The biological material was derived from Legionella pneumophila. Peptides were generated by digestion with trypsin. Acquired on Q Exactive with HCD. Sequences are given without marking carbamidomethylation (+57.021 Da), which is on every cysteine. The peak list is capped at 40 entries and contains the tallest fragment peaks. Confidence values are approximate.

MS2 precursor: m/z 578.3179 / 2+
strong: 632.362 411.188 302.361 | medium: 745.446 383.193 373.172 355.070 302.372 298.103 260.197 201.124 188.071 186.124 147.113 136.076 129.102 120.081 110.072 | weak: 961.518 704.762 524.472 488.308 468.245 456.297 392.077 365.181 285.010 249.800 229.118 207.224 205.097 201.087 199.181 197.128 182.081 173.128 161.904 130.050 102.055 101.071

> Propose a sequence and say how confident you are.
(-17.03)-QGELIGSVEIK
Assignment confidence: very strong

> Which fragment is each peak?
147.113	y1
260.197	y2
488.308	y4
632.362	y6
745.446	y7
298.103	b3
411.188	b4
129.102	y1-H2O
383.193	a4
373.172	int. GSVE
101.071	immonium Q
102.055	immonium E

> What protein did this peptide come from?
Protein BatD (JBK99_14040, A0AAN5Q5C9), residues 325 to 335; number of other genes with the same peptide: 2.

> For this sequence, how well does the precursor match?
The expected m/z is 578.3164, making the error +2.5 ppm.

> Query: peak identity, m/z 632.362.
The ion observed at m/z 632.362 is y6. It represents the last 6 residues (GSVEIK), charge 1+.

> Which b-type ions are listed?
b3 and b4.